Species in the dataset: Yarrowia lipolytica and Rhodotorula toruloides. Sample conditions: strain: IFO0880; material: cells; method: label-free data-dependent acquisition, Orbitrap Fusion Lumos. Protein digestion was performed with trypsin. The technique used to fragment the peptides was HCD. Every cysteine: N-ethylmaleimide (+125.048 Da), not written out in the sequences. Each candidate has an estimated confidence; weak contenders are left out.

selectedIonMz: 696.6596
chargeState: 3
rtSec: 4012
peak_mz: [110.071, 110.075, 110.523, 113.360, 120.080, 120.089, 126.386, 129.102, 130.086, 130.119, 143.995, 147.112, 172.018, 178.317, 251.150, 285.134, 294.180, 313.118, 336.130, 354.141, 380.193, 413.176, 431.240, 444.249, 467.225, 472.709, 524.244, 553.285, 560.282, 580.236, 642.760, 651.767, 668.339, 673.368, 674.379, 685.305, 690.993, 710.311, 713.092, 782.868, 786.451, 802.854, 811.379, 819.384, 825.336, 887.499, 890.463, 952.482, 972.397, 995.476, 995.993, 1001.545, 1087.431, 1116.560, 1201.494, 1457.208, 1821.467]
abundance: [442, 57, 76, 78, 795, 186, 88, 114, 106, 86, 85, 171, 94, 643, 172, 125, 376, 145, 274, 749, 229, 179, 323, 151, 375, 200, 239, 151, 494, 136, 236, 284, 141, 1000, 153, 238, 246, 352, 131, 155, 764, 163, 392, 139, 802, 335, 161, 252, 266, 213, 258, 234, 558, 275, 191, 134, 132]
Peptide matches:
1. DTHLGGEDFDNTLLEHFK (prob. 99%)
Precursor error: -1.3 ppm
Intensity explained: 72%
Backbone bonds with an ion: 14 of 17
Neutral mass: 2086.957 Da
Termini: one end was not made by the enzyme
What each peak is:
| m/z | ion |
|---|---|
| 110.071 | H immonium |
| 120.080 | F immonium |
| 129.102 | y1-H2O |
| 130.086 | y1-NH3 |
| 147.112 | y1 |
| 251.150 | internal HL |
| 285.134 | internal HF |
| 294.180 | y2 |
| 336.130 | b3-H2O |
| 354.141 | b3 |
| 380.193 | internal LEH |
| 413.176 | b8 2+ |
| 431.240 | y3 |
| 444.249 | y7 2+ |
| 467.225 | b4 |
| 524.244 | b5 |
| 560.282 | y4 |
| 642.760 | b12-H2O 2+ |
| 651.767 | b12 2+ |
| 673.368 | y5 |
| 690.993 | p-NH3 3+ |
| 710.311 | b7 |
| 782.868 | y13 2+ |
| 786.451 | y6 |
| 811.379 | y14 2+ |
| 825.336 | b8 |
| 887.499 | y7 |
| 972.397 | b9 |
| 1001.545 | y8 |
| 1087.431 | b10 |
| 1116.560 | y9 |